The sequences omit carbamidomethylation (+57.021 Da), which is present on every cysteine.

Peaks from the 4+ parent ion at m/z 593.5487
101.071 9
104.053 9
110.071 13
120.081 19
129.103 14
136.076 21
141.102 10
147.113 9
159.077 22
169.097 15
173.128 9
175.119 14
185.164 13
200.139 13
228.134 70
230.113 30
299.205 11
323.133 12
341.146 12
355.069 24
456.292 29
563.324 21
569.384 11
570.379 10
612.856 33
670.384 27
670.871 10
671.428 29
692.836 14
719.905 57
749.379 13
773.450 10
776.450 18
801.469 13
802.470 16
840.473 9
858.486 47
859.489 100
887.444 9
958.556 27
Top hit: ETQAPAYLIDLMHDKNNEIR, possible, 60% or anything else, possible, 40%
Peak labels:
* 101.071 = Imm-Q
* 104.053 = Imm-M
* 110.071 = Imm-H
* 136.076 = Imm-Y
* 175.119 = y1
* 341.146 = b3-H2O
* 692.836 = y11++
* 749.379 = y12++
* 887.444 = y14++

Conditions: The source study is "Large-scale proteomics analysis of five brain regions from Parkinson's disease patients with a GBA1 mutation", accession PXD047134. Sample species: Homo sapiens. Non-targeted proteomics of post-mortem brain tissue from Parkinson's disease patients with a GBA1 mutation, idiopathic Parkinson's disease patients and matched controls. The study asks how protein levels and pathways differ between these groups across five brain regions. Conditions of this sample: material: brain tissue; clinical group: idiopathic Parkinson's disease. The peptides come from proteins digested with trypsin. Setup: Q Exactive HF, HCD.